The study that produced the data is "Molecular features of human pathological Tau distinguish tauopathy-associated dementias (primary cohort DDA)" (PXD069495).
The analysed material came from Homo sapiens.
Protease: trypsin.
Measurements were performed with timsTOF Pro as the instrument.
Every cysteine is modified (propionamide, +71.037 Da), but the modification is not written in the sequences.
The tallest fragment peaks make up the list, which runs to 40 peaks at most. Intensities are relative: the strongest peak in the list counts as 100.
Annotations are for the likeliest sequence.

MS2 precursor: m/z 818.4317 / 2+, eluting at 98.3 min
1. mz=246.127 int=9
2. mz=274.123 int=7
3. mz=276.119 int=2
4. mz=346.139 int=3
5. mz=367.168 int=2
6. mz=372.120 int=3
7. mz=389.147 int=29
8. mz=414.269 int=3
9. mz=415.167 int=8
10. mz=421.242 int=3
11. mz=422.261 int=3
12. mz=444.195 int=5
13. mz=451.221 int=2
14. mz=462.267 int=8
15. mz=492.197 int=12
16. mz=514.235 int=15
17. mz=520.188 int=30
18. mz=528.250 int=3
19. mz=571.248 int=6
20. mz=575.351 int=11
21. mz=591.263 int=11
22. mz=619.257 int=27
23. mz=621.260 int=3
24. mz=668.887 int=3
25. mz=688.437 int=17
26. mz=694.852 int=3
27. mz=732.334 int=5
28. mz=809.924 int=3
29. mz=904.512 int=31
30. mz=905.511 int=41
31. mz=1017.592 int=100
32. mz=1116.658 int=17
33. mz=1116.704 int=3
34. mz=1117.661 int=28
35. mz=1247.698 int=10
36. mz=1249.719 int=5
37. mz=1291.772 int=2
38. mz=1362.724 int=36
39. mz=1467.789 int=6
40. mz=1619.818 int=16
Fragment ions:
ion	m/z
y4	462.27
y5	575.35
y6	688.44
y8	904.51
y9	1017.59
y10	1116.66
y11	1247.70
y12	1362.72
b2	274.12
b3	389.15
b4	520.19
b5	619.26
b6	732.33
a2	246.13
a4	492.20
a5	591.26
Hits: {"CVDMVISELISTVR": 0.99}
Modified residues: only the fixed ones
Error: +7.1 ppm
Bond coverage: 8 of 13
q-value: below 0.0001